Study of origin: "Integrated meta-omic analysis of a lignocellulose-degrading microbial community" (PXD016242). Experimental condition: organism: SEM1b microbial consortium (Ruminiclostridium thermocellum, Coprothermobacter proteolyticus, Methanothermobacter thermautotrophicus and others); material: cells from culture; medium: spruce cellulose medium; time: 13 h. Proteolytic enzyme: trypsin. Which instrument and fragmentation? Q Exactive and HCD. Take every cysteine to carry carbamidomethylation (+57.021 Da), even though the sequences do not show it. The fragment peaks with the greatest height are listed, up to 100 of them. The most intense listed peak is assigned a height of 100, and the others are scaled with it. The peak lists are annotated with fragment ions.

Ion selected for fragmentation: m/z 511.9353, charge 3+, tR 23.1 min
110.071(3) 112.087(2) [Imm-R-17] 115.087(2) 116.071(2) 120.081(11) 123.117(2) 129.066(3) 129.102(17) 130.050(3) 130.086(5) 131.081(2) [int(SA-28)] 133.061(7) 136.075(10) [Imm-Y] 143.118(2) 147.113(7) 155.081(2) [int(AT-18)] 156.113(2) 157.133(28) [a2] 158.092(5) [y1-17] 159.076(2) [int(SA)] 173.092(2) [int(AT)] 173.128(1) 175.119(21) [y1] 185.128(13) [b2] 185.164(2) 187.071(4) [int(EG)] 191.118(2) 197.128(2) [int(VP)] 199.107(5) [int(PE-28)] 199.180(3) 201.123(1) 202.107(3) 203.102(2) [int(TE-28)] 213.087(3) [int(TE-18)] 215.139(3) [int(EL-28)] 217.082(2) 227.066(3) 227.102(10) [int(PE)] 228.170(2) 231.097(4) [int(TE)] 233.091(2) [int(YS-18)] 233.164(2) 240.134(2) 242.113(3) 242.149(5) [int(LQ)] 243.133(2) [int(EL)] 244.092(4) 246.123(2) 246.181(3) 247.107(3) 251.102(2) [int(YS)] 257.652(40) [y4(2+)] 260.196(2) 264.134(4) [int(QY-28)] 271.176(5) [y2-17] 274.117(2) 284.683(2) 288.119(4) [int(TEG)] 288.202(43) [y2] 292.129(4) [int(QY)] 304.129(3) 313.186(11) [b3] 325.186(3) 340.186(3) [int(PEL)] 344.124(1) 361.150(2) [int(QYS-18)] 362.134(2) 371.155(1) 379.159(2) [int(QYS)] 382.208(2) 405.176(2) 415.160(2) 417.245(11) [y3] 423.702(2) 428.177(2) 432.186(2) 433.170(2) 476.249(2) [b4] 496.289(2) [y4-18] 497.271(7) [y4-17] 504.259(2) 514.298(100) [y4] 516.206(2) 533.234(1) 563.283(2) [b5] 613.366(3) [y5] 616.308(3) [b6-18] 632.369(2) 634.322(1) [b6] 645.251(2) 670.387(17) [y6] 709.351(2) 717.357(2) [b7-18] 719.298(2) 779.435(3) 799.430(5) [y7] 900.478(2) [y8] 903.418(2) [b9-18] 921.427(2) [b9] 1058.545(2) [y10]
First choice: ALQYSATEGVPELR
Conf.: 99%
Chemical formula: C67H108N18O23; Calculated mass: 1532.7835 Da; Mass error: +0.4 ppm; Matched intensity: 73%; Bonds covered: 12 of 13; Observed mass: 1532.784 Da